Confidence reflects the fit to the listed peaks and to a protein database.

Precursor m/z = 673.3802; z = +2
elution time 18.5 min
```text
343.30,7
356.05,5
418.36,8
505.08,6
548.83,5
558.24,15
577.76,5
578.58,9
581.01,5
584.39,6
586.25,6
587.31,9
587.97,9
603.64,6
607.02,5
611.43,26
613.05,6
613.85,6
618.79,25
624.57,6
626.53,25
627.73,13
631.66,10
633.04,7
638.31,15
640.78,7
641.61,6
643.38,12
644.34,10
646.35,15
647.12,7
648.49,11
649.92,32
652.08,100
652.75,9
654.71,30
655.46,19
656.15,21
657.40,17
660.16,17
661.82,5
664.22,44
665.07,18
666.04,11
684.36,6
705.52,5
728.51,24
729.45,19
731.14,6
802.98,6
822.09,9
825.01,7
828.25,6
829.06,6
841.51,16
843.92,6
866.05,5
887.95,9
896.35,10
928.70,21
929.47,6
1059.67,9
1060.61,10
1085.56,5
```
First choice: TANMSLGINLLAK
How sure: very strong, 99%
Mods: none | Calculated monoisotopic mass: 1344.7435 Da | Backbone bonds with an ion: 6 of 12 | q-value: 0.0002 | From protein: 4-hydroxy-tetrahydrodipicolinate reductase (dapB, A0AAC9QUP7) | Protein's organism: Eubacterium limosum | Order not shown by the fragments: T1-A2, G7-I8, N9-K13
Identified fragments:
```text
343.30,7 [?]
356.05,5 [?]
418.36,8 [b4]
505.08,6 [b5]
548.83,5 [?]
558.24,15 [y5]
577.76,5 [?]
578.58,9 [?]
581.01,5 [?]
584.39,6 [?]
586.25,6 [?]
587.31,9 [y11²⁺]
587.97,9 [?]
603.64,6 [?]
607.02,5 [?]
611.43,26 [?]
613.05,6 [?]
613.85,6 [?]
618.79,25 [?]
624.57,6 [?]
626.53,25 [?]
627.73,13 [?]
631.66,10 [?]
633.04,7 [?]
638.31,15 [?]
640.78,7 [?]
641.61,6 [?]
643.38,12 [?]
644.34,10 [?]
646.35,15 [?]
647.12,7 [?]
648.49,11 [?]
649.92,32 [?]
652.08,100 [?]
652.75,9 [?]
654.71,30 [?]
655.46,19 [?]
656.15,21 [?]
657.40,17 [b7-H2O]
660.16,17 [?]
661.82,5 [?]
664.22,44 [parent-H2O²⁺]
665.07,18 [?]
666.04,11 [?]
684.36,6 [?]
705.52,5 [?]
728.51,24 [y7]
729.45,19 [?]
731.14,6 [?]
802.98,6 [?]
822.09,9 [?]
825.01,7 [?]
828.25,6 [?]
829.06,6 [?]
841.51,16 [y8]
843.92,6 [?]
866.05,5 [?]
887.95,9 [?]
896.35,10 [?]
928.70,21 [y9]
929.47,6 [?]
1059.67,9 [y10]
1060.61,10 [?]
1085.56,5 [?]
```

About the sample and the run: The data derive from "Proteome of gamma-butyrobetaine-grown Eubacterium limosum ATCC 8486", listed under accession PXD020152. The biological material was derived from Eubacterium limosum. Recorded for this sample: strain: ATCC 8486; genome: CP019962.1; material: cells; treatment: gamma-butyrobetaine as growth substrate; dose: 50 mM; medium: defined anaerobic low salt medium. The protease here was trypsin. Acquired on Orbitrap Fusion. Fragment tolerance: 0.5 m/z.